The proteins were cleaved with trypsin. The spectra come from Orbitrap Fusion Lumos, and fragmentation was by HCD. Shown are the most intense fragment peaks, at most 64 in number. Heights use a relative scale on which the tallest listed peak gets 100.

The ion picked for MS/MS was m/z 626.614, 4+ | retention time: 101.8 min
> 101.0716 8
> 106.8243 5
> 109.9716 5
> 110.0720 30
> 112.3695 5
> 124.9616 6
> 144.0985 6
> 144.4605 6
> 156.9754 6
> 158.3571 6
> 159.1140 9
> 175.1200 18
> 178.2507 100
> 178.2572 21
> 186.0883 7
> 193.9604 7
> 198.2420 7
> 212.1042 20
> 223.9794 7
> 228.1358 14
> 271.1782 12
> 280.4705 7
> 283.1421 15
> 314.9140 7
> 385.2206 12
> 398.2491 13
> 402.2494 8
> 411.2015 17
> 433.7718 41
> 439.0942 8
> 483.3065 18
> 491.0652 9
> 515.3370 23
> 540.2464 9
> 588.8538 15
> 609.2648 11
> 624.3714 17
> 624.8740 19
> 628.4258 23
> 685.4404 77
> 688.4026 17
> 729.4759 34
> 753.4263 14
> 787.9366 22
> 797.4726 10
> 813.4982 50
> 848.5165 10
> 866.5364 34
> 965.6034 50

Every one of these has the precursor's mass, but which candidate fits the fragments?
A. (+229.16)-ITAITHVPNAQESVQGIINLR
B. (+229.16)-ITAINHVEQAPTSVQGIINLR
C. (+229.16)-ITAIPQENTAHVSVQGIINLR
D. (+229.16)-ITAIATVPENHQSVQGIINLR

A
Compare the matched b and y ions: 14 for A, 6 for B, 6 for C and 6 for D.

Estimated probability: 99%
Annotated peaks: Imm-Q 101.07, Imm-H 110.07, y1 175.12, int. NA 186.09, int. PN 212.10, int. VQ 228.14, y2-NH3 271.18, int. PNA 283.14, y3-NH3 385.22, y3 402.25, int. PNAQ 411.20, b6++ 433.77, b7++ 483.31, b3 515.34, int. PNAQE 540.25, b9++ 588.85, b10++ 624.37, b10++ M+1 624.87, b4 628.43, y6 685.44, b11++ 688.40, b5 729.48, y7 813.50, b6-H2O 848.52, b6 866.54, b7 965.60